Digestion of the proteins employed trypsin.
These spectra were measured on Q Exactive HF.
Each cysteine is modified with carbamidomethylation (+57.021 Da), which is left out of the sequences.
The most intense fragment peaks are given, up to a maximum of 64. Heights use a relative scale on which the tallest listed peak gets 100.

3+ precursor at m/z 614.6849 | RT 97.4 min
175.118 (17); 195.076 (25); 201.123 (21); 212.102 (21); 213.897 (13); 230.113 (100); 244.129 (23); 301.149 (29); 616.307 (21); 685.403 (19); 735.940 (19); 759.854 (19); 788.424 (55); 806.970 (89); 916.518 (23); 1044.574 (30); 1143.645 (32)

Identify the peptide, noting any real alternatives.
TQAATLIVQKENELRK
ID confidence: confident

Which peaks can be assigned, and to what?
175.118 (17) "?"; 195.076 (25) "?"; 201.123 (21) "?"; 212.102 (21) "b2-H2O"; 213.897 (13) "?"; 230.113 (100) "b2"; 244.129 (23) "int(AAT)"; 301.149 (29) "b3"; 616.307 (21) "?"; 685.403 (19) "y11^2+"; 735.940 (19) "y12^2+"; 759.854 (19) "?"; 788.424 (55) "y6"; 806.970 (89) "y14^2+"; 916.518 (23) "y7"; 1044.574 (30) "y8"; 1143.645 (32) "y9"